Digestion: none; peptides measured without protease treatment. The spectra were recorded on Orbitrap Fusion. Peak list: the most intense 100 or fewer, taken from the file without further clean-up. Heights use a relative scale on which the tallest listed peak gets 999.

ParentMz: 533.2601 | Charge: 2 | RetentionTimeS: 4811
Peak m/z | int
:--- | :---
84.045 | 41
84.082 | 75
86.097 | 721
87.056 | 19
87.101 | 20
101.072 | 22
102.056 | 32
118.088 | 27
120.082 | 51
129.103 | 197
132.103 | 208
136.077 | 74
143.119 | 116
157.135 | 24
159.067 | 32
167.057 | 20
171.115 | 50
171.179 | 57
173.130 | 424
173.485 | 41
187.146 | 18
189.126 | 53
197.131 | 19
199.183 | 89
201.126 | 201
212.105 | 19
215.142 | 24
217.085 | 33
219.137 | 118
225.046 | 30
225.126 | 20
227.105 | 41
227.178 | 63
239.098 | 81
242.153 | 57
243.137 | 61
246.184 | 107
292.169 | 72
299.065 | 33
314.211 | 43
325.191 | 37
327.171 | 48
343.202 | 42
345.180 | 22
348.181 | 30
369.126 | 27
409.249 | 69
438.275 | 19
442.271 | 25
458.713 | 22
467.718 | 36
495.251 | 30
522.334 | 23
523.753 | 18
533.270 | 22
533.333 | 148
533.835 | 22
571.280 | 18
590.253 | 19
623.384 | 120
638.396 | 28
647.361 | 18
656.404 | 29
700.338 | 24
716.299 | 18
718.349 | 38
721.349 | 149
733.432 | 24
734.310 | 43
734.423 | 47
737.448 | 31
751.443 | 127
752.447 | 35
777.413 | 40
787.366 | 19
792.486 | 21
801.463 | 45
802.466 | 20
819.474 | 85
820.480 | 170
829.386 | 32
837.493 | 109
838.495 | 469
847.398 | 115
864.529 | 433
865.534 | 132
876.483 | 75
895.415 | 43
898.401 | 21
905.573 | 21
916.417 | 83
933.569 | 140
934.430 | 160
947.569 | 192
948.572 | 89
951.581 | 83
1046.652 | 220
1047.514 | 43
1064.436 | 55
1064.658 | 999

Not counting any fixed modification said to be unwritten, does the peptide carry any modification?
No.

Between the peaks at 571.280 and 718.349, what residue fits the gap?
It works out to 147.069, which fits phenylalanine (F) (residue mass 147.068).

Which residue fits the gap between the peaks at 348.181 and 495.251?
With a residue mass of 147.068, phenylalanine (F) matches the gap of 147.070.

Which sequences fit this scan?
GLSSPEFSEL (99%)

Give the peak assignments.
ion	m/z
imm E-H2O	84.05
imm L/I	86.10
imm L/I 13C	87.10
imm E	102.06
imm F	120.08
y1	132.10
a2	143.12
b2	171.12
y2-H2O	243.14
b4-H2O	327.17
b4	345.18
y3	348.18
y4	495.25
b6	571.28
int PEFSE	590.25
b7-H2O	700.34
b7	718.35
y6	721.35
b8-H2O	787.37
y8	895.42
b9-H2O	916.42
b9	934.43
Probably mixed in: SLLQTLYKV, charge 2, m/z 532.82; its peaks: y1 118.09, b2 201.13, y2 246.18, b3 314.21, y3 409.25, b4 442.27, y4 522.33, y5 623.38, b6 656.40, y6 751.44, b7 819.47, y7 864.53, b8 947.57